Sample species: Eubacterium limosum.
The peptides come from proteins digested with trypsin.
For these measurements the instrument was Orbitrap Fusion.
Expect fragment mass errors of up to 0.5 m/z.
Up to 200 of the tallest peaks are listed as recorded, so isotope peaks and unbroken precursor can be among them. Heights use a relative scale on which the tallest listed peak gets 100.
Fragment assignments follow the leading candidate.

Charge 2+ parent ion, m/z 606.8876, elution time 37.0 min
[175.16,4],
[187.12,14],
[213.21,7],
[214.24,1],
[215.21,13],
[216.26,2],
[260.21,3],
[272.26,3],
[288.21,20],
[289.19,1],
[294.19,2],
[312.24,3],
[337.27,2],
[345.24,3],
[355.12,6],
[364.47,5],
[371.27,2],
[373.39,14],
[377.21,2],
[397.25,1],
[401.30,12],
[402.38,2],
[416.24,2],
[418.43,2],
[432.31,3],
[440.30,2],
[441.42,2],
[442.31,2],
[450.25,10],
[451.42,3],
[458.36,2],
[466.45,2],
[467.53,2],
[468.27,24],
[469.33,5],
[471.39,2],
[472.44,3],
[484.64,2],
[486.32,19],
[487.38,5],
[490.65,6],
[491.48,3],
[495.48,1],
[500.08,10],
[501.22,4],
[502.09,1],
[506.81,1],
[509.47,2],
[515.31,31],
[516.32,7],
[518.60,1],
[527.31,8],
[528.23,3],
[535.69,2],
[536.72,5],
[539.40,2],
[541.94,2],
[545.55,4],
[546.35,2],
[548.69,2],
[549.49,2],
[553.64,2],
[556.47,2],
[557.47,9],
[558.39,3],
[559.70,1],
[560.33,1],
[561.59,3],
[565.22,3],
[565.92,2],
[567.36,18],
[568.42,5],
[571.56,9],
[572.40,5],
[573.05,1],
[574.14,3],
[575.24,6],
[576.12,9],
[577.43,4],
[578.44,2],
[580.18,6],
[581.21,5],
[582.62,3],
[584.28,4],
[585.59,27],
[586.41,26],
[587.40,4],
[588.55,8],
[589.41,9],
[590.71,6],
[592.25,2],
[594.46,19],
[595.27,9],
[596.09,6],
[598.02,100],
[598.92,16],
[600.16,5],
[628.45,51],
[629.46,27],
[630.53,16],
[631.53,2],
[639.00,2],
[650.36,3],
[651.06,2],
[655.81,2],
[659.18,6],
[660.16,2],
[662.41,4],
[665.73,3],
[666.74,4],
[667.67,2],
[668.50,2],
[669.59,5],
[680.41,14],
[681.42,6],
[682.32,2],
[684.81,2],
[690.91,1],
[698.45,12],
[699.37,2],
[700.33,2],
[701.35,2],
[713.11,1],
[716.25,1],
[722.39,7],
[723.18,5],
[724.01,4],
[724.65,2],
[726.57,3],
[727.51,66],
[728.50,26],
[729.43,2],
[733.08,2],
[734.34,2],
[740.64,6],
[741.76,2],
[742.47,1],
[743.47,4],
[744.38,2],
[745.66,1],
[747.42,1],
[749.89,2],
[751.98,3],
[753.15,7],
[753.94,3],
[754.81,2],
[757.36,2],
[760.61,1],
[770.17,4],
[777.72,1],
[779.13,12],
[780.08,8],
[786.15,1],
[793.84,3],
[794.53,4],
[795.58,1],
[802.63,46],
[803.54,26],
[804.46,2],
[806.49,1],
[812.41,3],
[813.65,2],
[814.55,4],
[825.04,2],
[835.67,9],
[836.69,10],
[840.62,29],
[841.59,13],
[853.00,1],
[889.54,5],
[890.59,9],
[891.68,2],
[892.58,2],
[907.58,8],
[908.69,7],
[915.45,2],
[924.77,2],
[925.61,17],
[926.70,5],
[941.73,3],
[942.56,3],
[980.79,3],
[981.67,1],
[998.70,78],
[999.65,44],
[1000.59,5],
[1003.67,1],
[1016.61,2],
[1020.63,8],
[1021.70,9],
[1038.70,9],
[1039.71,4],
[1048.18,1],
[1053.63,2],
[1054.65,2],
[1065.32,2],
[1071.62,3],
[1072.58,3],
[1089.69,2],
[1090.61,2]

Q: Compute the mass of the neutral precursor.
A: 1211.761 Da, calculated as (m/z − 1.00728) × 2.

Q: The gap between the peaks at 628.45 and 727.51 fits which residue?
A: Between the peaks lies a gap of 99.06, matching valine (V), for which the residue mass is 99.07.

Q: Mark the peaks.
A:
175.16,y1
187.12,a2
215.21,b2
272.26,b3
288.21,y2
345.24,a4
373.39,b4
401.30,y3
402.38,y3 iso1
468.27,b5-H2O
469.33,b5-H2O iso1
486.32,b5
487.38,b5 iso1
500.08,y9^2
515.31,y4
516.32,y4 iso1
567.36,b6-H2O
568.42,b6-H2O iso1
598.02,precursor-H2O^2
628.45,y5
629.46,y5 iso1
680.41,b7-H2O
681.42,b7-H2O iso1
698.45,b7
699.37,b7 iso1
727.51,y6
728.50,y6 iso1
794.53,b8-H2O
840.62,y7
841.59,y7 iso1
907.58,b9-H2O
925.61,b9
926.70,b9 iso1
941.73,y8
998.70,y9
999.65,y9 iso1
1021.70,b10-NH3
1038.70,b10
1039.71,b10 iso1

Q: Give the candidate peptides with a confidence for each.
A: TIGTIVLNLIR
Confidence: firm, 99%

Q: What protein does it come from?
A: B12-binding domain-containing radical SAM protein (B2M23_05570, A0AAC9QSV6), residues 375 to 385; it is shared, with other genes numbering 2.

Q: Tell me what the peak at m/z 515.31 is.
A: m/z 515.31 is y4: the last 4 residues (NLIR), charge 1+.

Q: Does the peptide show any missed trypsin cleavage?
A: It has none.